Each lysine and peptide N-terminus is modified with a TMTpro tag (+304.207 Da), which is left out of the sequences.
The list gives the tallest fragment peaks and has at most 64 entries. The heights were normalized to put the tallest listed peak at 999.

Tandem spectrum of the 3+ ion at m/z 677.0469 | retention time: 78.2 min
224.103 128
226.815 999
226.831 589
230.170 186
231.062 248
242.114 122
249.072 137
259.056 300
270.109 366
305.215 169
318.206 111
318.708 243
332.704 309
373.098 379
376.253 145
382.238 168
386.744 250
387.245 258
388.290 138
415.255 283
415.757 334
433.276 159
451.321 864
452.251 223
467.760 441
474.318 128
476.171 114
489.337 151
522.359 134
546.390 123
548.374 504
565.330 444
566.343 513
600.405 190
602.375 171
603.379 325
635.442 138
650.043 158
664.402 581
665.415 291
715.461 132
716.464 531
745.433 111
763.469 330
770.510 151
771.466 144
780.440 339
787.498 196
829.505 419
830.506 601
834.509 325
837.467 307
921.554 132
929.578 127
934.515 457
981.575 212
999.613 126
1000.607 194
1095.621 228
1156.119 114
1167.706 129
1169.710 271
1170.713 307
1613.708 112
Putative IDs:
1. M[Oxidation]LVVAFNPGDVDK (prob. 99%)
Mods: oxidation on M1
Molecular formula: C79[13C]14H151N17[15N]4O26S
Bonds covered: 12 of 12
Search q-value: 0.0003
Protein: Thymidylate synthase (thyA, Q6MID2)
Species: Bdellovibrio bacteriovorus
Neutral mass: 2028.119 Da
Peak labels: 270.11 (int. PGD), 305.22 (intact tag), 451.32 (y1), 452.25 (b1), 467.76 (y6++), 565.33 (b2), 566.34 (y2), 600.41 (b3-CH4SO), 664.40 (b3), 665.42 (y3), 763.47 (b4), 770.51 (b5-CH4SO), 780.44 (y4), 834.51 (b5), 837.47 (y5), 934.52 (y6), 981.58 (b6), 1095.62 (b7)

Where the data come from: Species sampled: Bdellovibrio bacteriovorus HD100. Digestion of the proteins employed trypsin. The experiment used Orbitrap Fusion Lumos as its mass spectrometer.